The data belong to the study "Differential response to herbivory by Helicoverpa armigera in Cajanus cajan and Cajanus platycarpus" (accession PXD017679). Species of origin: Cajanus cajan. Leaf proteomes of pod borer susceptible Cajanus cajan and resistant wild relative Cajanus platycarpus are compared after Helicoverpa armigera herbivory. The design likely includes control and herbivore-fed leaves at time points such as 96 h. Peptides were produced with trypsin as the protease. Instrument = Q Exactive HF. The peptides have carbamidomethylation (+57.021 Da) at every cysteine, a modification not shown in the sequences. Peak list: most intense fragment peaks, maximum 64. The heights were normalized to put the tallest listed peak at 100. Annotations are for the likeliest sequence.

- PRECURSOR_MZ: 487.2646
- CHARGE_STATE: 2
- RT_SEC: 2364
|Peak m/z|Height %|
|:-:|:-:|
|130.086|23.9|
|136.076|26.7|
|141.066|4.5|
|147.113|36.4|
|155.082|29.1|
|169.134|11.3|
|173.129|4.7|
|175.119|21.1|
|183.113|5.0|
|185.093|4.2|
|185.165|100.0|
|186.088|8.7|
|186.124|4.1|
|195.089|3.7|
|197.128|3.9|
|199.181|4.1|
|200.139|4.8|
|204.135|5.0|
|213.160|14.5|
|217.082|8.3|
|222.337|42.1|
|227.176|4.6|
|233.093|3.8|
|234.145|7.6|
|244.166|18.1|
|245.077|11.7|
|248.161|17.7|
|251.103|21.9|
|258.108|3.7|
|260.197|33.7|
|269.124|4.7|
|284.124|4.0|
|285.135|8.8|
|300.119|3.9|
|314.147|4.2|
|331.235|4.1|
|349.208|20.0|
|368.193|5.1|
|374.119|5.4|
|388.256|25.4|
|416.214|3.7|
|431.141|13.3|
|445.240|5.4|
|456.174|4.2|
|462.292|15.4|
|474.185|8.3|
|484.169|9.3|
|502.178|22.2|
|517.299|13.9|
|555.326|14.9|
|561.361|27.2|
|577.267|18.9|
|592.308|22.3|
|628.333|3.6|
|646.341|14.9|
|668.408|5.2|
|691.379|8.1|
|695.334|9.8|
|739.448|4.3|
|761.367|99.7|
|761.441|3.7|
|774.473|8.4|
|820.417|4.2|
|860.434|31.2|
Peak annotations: 147.113 [y1], 260.197 [y2], 331.235 [y3], 388.256 [y4], 517.299 [y5], 646.341 [y6], 761.367 [y7], 860.434 [y8], 213.160 [b2], 130.086 [y1-NH3], 628.333 [y6-H2O], 185.165 [a2], 217.082 [int. DE-CO], 245.077 [int. DE], 258.108 [int. EGA], 374.119 [int. DEE], 431.141 [int. DEEG]
Rank 1: LVDEEGALK
Chance of being right: 0.99
Runners-up: none
Formula: C42H72N10O16
Share of listed intensity explained: 47%
Cleavages seen: 8 of 8
Precursor neutral mass: 972.515 Da